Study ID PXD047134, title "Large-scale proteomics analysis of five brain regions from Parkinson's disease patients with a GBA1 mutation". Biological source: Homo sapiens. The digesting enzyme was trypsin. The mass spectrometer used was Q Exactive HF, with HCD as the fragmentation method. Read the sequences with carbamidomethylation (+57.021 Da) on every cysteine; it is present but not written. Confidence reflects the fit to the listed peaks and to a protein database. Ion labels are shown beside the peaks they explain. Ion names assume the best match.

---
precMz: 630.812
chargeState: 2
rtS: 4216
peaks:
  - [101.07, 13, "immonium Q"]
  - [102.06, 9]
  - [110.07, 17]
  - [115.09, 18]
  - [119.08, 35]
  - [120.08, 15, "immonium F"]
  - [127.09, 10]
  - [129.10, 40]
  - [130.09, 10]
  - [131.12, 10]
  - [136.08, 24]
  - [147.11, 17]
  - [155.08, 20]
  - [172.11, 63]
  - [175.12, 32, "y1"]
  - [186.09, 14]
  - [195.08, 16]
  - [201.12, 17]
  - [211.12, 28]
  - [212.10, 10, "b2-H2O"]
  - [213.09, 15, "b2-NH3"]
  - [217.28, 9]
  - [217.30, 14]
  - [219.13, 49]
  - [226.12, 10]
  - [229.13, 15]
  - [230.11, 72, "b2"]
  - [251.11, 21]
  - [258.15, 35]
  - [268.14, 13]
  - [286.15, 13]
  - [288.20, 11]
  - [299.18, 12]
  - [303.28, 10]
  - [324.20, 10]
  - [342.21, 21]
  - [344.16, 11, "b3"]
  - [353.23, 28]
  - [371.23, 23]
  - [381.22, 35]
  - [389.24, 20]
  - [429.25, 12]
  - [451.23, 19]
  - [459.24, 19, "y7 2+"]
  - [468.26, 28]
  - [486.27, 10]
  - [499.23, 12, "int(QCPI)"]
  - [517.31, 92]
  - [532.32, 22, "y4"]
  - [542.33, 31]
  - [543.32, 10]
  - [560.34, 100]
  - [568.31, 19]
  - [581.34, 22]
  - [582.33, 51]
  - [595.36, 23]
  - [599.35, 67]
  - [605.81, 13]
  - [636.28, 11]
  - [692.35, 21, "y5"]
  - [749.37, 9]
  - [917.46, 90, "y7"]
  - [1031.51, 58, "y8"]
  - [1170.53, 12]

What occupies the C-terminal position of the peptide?
The residue is arginine (R).

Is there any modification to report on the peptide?
The answer is no.

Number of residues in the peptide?
10 residues long.

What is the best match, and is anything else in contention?
TQNPQCPIFR
ID confidence: confident
Not ruled out: nothing close

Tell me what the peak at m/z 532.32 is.
For m/z 532.32, the assignment is y4: the last 4 residues (PIFR), charge 1+.

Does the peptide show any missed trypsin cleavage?
None were missed.

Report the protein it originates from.
P2X purinoceptor 7 (P2RX7, Q99572), residues 221 to 230.

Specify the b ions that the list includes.
b2 and b3.